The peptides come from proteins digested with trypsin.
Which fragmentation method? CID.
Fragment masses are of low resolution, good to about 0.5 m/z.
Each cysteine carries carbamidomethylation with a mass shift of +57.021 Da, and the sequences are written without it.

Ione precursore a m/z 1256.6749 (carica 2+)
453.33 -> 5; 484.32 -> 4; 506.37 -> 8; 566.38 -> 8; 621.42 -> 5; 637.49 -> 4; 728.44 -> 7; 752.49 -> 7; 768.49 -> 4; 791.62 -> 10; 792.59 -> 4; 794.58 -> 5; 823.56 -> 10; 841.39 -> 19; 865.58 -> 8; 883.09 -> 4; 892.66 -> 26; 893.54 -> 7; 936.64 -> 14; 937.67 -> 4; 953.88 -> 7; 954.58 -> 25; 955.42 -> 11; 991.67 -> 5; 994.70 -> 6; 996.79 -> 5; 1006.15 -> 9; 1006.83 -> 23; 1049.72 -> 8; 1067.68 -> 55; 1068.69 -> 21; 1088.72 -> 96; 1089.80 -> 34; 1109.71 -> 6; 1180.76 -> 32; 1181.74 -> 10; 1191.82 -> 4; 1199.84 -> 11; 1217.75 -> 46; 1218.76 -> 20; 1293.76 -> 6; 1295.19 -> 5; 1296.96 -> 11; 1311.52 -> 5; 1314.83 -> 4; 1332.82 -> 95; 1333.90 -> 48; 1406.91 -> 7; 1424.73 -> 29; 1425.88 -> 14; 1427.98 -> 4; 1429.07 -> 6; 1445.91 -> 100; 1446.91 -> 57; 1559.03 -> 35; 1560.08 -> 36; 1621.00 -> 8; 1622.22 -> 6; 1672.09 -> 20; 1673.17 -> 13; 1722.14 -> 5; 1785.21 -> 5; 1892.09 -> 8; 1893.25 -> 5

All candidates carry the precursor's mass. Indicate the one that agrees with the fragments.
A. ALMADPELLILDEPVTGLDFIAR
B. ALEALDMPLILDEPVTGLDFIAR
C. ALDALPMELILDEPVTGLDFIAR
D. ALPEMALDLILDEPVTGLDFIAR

Answer: A (ALMADPELLILDEPVTGLDFIAR).

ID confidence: 99%
Explained peaks: b5-H2O at 484.32, y4 at 506.37, y5 at 621.42, b7 at 728.44, y7 at 791.62, y7 M+1 at 792.59, b8-H2O at 823.56, b8 at 841.39, y8 at 892.66, y8 M+1 at 893.54, b9-H2O at 936.64, b9-H2O M+1 at 937.67, b9 at 954.58, b9 M+1 at 955.42, y9 at 991.67, y18 2+ at 1006.15, b10-H2O at 1049.72, b10 at 1067.68, b10 M+1 at 1068.69, y10 at 1088.72, y10 M+1 at 1089.80, b11 at 1180.76, b11 M+1 at 1181.74, y11 at 1217.75, y11 M+1 at 1218.76, y12-H2O at 1314.83, y12 at 1332.82, y12 M+1 at 1333.90, b13-H2O at 1406.91, b13 at 1424.73, b13 M+1 at 1425.88, y13-H2O at 1427.98, y13 at 1445.91, y13 M+1 at 1446.91, y14 at 1559.03, y14 M+1 at 1560.08, b15 at 1621.00, y15 at 1672.09, y15 M+1 at 1673.17, b16 at 1722.14, y16 at 1785.21, b18 at 1892.09, b18 M+1 at 1893.25